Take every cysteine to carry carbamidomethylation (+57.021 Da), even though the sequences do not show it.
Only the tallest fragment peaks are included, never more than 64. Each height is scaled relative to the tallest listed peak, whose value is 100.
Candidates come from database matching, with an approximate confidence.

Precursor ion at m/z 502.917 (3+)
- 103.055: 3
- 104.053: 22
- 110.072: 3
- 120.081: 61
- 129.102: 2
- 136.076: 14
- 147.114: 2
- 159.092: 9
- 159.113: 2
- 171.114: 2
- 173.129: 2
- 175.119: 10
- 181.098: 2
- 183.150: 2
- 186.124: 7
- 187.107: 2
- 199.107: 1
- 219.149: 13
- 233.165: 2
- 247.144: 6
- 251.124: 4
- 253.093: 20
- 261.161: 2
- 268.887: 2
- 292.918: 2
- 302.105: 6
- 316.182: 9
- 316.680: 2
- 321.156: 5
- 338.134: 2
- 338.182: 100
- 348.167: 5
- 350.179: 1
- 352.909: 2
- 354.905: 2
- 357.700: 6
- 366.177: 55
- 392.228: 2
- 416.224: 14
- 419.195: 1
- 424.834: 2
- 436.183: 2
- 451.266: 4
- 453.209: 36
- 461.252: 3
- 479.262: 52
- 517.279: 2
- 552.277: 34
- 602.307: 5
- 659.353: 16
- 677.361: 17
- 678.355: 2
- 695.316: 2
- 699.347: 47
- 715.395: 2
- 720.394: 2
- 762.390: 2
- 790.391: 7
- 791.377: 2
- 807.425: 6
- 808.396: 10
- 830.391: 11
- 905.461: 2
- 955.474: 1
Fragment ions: 104.053 -> imm(M) | 110.072 -> imm(H) | 120.081 -> imm(F) | 136.076 -> imm(Y) | 171.114 -> internal-PT-CO | 175.119 -> y1+ | 181.098 -> internal-PT-H2O | 199.107 -> internal-PT | 219.149 -> internal-FV-CO | 247.144 -> internal-FV | 253.093 -> b2+ | 321.156 -> y2-NH3+ | 338.182 -> y2+ | 348.167 -> b3-H2O+ | 350.179 -> y5++ | 366.177 -> b3+ | 436.183 -> y3-NH3+ | 451.266 -> a4+ | 453.209 -> y3+ | 461.252 -> b4-H2O+ | 479.262 -> b4+ | 552.277 -> y4+ | 659.353 -> b6-H2O+ | 677.361 -> b6+ | 699.347 -> y5+ | 790.391 -> b7-H2O+ | 808.396 -> b7+ | 830.391 -> y6+ | 955.474 -> b8+
Shortlist:
- DHLLPTMFVDYR (secure)
Formula: C69H103N17O19S | Calculated monoisotopic mass: 1505.7337 Da | Bonds covered: 9 of 11 | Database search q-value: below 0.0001 | Neutral mass: 1505.729 Da | Stretches of unproven order: D1-H2, P5-T6

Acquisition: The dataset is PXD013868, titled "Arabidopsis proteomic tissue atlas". The specimen is from Arabidopsis thaliana. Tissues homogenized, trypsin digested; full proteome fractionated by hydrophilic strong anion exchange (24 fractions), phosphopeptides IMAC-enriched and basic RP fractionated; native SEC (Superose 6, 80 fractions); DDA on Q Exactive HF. Sample conditions: strain: Columbia-0; genotype: wild type. The digesting enzyme was trypsin. Instrument: Q Exactive HF, HCD.